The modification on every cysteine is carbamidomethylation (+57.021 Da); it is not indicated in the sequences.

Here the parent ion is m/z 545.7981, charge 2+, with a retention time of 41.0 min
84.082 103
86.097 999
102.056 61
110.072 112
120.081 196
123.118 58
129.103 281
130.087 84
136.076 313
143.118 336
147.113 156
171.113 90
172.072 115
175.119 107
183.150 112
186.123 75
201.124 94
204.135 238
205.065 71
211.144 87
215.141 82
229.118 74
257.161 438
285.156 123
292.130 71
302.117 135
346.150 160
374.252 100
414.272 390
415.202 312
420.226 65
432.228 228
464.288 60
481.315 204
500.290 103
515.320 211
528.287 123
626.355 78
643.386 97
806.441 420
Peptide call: GGGIYQTPIGK (prob. 0.99)
Mods: none | Molecular formula: C49H79N13O15 | Monoisotopic mass: 1089.5819 Da | Precursor error: -0.2 ppm | Share of listed intensity explained: 66% | From protein: Asn/thr-rich large protein family protein (Esi_0024_0055, D8LJ44) | Protein positions: 244-254 | Neutral mass: 1089.582 Da | Peptide ends: one end was not made by the enzyme | Order taken from the database: Y5-Q6, P8-I9
What each peak is: 86.097 = immonium L/I; 257.161 = a4; 806.441 = y7; 414.272 = y4; 143.118 = int(GI-CO); 136.076 = immonium Y; 129.103 = y1-H2O; 204.135 = y2; 515.320 = y5; 147.113 = y1; 285.156 = b4; 172.072 = b3; 183.150 = int(PI-CO); 84.082 = immonium K-NH3; 171.113 = int(GI); 211.144 = int(PI); 130.087 = y1-NH3; 626.355 = y6-NH3; 186.123 = y2-H2O; 292.130 = int(YQ)

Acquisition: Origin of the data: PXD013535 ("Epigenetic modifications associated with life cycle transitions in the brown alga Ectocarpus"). The sample analysed here came from Ectocarpus siliculosus. Sample details: strain: Ec32; material: histones from isolated nuclei; extract: acid-extracted histones, SDS-PAGE gel band, protease digest. Digestion: trypsin. The spectra come from Q Exactive HF-X, and fragmentation was by HCD.